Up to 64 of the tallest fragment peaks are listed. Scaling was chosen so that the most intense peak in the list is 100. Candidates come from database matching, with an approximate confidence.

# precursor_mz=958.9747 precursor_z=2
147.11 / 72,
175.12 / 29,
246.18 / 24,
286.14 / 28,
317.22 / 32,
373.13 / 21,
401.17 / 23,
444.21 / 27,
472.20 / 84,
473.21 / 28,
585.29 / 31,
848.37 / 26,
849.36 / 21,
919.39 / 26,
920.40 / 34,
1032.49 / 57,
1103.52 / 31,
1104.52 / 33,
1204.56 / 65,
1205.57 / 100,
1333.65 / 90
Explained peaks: 147.11 [y1] | 246.18 [y2] | 286.14 [b3] | 317.22 [y3] | 373.13 [internal AGED] | 401.17 [b4] | 444.21 [a5] | 472.20 [b5] | 585.29 [b6] | 848.37 [y8] | 919.39 [y9] | 1032.49 [y10] | 1103.52 [y11] | 1104.52 [y11 M+1] | 1204.56 [y12]
Best hit: ADVDALKTALAGEDDDAVK
Estimated confidence: firm, 99%
Modified residues: none | Formula: C80H133N21O33 | Monoisotopic mass: 1915.9375 Da | Precursor error: -1.4 ppm | Intensity explained: 66% | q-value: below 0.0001 | Observed mass: 1915.935 Da | Order not shown by the fragments: A1-V3, G12-D16

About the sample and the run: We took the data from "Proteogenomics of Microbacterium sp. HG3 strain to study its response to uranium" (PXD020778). Species sampled: Microbacterium sp. Experimental condition: strain: HG3. The digest was prepared with trypsin. Tandem mass spectra were obtained on Q Exactive HF.